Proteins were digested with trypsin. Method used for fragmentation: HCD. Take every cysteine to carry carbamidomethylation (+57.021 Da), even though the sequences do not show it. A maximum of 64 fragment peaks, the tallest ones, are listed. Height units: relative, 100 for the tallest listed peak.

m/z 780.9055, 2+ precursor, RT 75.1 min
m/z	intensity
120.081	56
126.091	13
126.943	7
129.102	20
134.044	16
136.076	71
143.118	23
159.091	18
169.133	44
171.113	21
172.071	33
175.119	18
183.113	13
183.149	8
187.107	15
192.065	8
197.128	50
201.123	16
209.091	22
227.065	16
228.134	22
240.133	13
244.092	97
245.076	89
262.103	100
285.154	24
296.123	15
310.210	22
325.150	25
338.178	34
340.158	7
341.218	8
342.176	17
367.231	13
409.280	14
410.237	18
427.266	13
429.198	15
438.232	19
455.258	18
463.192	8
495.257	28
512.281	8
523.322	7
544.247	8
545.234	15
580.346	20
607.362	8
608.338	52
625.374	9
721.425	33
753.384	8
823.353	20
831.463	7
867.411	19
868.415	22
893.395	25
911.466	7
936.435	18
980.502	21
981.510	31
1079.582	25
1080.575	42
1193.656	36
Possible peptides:
1. GNLGLGLIGFGNSVQD, probability 95%
Molecular formula: C68H109N19O23 | Error: +1.3 ppm | Backbone bonds with an ion: 9 of 15 | Precursor neutral mass: 1559.796 Da | Peptide ends: one end was not made by the enzyme
Ion assignments: 262.103 is y2; 244.092 is y2-H2O; 245.076 is y2-NH3; 120.081 is Imm-F; 608.338 is b7-NH3; 172.071 is b2; 721.425 is b8-NH3; 495.257 is b6-NH3; 325.150 is b4-NH3; 285.154 is b3; 143.118 is internal-LG-CO; 228.134 is internal-NL; 171.113 is internal-LG; 823.353 is y8; 438.232 is b5-NH3; 455.258 is b5; 936.435 is y9; 342.176 is b4; 134.044 is y1; 187.107 is internal-SV; 427.266 is a5; 625.374 is b7; 607.362 is b7-H2O; 512.281 is b6; 341.218 is internal-LGLG